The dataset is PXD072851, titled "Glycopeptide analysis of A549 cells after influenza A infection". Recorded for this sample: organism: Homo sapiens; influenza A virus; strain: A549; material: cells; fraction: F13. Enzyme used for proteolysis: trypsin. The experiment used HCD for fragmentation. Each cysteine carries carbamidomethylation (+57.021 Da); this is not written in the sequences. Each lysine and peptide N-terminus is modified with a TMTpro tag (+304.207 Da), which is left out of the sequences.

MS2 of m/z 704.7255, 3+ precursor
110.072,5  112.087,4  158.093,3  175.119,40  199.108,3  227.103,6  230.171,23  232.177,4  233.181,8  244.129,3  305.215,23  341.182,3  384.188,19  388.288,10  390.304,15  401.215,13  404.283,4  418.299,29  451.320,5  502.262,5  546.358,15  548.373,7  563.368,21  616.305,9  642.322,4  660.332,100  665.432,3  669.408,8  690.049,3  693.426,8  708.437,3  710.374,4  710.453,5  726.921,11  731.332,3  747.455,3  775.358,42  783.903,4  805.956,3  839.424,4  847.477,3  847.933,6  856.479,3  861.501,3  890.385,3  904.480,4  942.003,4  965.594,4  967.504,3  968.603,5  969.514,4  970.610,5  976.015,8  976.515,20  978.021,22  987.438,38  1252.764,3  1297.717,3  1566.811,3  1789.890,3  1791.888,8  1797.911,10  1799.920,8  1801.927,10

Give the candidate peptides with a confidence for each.
IQFKPDDGTTPER [99%]

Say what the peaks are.
660.33: y6
775.36: y7
175.12: y1
987.44: y9
418.30: b1
305.22: cleaved tag
563.37: b4++
384.19: y3-NH3
546.36: b2
390.30: a1
401.22: y3
726.92: b7++
693.43: b3
669.41: b6++
847.93: y12++
227.10: internal PE
502.26: y4
839.42: y12-NH3++
642.32: y6-H2O
710.37: y10++
783.90: y11++
112.09: imm(R-NH3)
890.39: y8
665.43: a3
158.09: y1-NH3
199.11: internal TP
1566.81: y11
847.48: b10-H2O++
708.44: internal QFK
805.96: b9++
856.48: b10++